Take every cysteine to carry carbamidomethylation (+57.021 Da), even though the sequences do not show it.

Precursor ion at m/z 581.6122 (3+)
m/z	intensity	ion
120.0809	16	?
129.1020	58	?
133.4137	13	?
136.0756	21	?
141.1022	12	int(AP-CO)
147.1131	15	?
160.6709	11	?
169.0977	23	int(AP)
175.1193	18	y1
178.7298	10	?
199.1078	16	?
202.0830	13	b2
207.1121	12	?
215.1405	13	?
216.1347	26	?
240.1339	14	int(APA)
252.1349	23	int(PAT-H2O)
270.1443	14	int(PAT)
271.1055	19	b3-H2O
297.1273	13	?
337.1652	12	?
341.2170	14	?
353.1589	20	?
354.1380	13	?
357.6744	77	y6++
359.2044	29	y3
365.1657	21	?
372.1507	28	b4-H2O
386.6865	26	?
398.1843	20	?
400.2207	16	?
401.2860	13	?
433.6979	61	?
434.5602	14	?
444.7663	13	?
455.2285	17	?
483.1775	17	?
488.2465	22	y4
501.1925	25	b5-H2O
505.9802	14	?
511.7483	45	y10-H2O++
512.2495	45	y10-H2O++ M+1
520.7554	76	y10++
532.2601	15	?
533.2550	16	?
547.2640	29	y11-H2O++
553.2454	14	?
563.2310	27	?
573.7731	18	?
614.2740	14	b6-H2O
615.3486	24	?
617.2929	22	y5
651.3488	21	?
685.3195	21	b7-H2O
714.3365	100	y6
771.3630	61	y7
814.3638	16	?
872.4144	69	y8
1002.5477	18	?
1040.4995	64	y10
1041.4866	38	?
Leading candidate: (carb)-GTSTELAPATGPEEPSR
P(correct): 0.99
Modifications: carbamylation on the N-terminus
Molecular formula: C71H115N21O30
Calculated monoisotopic mass: 1741.8119 Da
Matched intensity: 54%
Backbone bonds with an ion: 9 of 16
Protein: Prickle planar cell polarity protein 3 (PRICKLE3, O43900)
Position in protein: 411-427

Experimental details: Taxon: Homo sapiens. Protease used: trypsin. The technique used to fragment the peptides was HCD.